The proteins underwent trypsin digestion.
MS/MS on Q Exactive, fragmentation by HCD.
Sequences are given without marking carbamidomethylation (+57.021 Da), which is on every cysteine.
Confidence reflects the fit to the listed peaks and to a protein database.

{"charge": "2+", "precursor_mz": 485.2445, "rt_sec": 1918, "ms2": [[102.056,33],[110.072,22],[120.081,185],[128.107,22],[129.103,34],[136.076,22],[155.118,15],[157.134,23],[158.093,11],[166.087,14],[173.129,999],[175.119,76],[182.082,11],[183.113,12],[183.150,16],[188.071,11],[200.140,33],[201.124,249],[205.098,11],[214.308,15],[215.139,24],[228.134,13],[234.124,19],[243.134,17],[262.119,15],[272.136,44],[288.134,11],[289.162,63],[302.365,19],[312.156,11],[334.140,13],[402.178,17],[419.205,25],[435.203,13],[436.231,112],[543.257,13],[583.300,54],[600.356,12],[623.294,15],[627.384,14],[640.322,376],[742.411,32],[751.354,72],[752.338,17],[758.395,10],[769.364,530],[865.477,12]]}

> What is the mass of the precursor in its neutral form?
Subtract 1.00728 from the m/z and multiply the result by 2: 968.474 Da.

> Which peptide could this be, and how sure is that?
SLEGFFNR (firm)

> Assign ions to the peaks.
- a2, 173.129
- y6, 769.364
- y5, 640.322
- b2, 201.124
- Imm-F, 120.081
- y3, 436.231
- y1, 175.119
- y6-H2O, 751.354
- y2, 289.162
- y4, 583.300
- y2-NH3, 272.136
- Imm-E, 102.056
- y3-NH3, 419.205
- LE-CO internal, 215.139
- FN-CO internal, 234.124
- LE internal, 243.134
- y6-NH3, 752.338
- y5-NH3, 623.294
- FN internal, 262.119
- EGF internal, 334.140
- b2-H2O, 183.113
- y1-NH3, 158.093
- b3-H2O, 312.156
- GF internal, 205.098

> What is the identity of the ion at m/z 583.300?
Ion y4 is the peak at m/z 583.300: the last 4 residues (FFNR), charge 1+.

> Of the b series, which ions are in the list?
b2.